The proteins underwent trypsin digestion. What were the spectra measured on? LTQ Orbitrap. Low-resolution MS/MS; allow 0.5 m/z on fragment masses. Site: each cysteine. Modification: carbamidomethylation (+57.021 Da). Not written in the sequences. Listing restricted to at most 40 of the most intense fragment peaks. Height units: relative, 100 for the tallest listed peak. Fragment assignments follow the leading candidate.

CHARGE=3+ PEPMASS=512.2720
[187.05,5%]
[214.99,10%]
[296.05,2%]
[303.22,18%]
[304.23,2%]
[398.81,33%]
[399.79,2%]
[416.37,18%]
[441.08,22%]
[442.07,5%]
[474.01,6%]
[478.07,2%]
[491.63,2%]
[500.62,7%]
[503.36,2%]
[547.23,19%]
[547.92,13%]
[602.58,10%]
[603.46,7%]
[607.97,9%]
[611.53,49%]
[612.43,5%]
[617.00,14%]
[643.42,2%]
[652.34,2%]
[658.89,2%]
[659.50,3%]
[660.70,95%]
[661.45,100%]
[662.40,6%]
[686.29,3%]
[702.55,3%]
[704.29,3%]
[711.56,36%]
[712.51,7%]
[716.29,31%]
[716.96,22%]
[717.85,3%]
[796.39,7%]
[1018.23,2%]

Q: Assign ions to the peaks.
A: y2 +KR (303.22) | y6++ (416.37) | y8++ +FD (547.23) | y9++ +Q (611.53) | y10++ +V (660.70) | y10+++ (441.08) | y11++ +T (711.56) | b2 +LT (214.99) | b6 (704.29) | b10++ (617.00) | b3-H2O (296.05) | b6-H2O (686.29) | b10-H2O++ (607.97) | a2 (187.05) | y9-H2O++ or y9-NH3++ (602.58)

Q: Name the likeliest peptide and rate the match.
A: LTVQFDYLHDKR (99%)

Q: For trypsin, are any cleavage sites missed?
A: No cut occurred after K11, so the count is 1.